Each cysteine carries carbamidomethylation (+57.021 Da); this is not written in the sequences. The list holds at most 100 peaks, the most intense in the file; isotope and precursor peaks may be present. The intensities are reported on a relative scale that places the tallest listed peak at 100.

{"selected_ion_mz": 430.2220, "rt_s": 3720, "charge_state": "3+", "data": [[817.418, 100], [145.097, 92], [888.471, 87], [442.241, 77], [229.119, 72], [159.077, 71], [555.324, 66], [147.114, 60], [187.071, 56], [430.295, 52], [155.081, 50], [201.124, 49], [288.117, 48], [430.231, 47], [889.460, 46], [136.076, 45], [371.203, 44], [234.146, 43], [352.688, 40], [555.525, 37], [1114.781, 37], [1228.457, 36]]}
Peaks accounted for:
147.11,y1
159.08,int(DA-CO)
187.07,int(DA)
201.12,a2
229.12,b2
234.15,y2
288.12,int(DAT)
371.20,y3
442.24,y4
555.32,y5
817.42,y7
888.47,y8
Rank 1: LDATADFLAHSK
Confidence: high
Also possible: -
Modified residues: none | Molecular formula: C57H89N15O19 | Mass error: -1.4 ppm | Bonds covered: 8 of 11 | Observed mass: 1287.644 Da

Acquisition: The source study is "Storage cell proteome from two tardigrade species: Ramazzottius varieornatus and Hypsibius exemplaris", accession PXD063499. Species in the dataset: Ramazzottius varieornatus and Hypsibius exemplaris. Conditions of this sample: material: storage cells; treatment: starved 48 h. Digested with trypsin. Precursors were fragmented using HCD; instrument: Orbitrap Exploris 480.